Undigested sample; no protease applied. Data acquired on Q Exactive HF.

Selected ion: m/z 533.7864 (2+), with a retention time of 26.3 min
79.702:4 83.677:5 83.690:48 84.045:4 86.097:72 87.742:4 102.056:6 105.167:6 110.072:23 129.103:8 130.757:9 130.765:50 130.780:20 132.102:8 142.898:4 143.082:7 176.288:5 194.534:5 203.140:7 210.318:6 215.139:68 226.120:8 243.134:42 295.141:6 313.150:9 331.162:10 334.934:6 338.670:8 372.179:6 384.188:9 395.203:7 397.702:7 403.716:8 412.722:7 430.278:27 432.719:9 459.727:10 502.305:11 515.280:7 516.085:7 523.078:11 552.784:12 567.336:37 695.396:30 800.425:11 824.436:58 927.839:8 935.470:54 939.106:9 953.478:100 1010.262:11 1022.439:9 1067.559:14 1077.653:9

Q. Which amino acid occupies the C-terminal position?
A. It is leucine or isoleucine (L/I).

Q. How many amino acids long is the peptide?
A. It contains 9 residues.

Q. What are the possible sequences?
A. LEEQHRAAL
Probability correct: 0.99

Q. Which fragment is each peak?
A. 84.05: Imm-E-H2O, 86.10: Imm-L/I, 102.06: Imm-E, 110.07: Imm-H, 132.10: y1, 143.08: internal-AA, 203.14: y2, 215.14: a2, 243.13: b2, 372.18: b3, 403.72: y7-H2O^2, 412.72: y7^2, 430.28: y4, 432.72: b7^2, 459.73: b8-NH3^2, 567.34: y5, 695.40: y6, 824.44: y7, 935.47: b8, 953.48: y8

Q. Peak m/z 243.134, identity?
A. m/z 243.134 represents b2, namely the first 2 residues (LE), charge 1+.

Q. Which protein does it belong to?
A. Plectin (PLEC, Q15149), residues 2738 to 2746.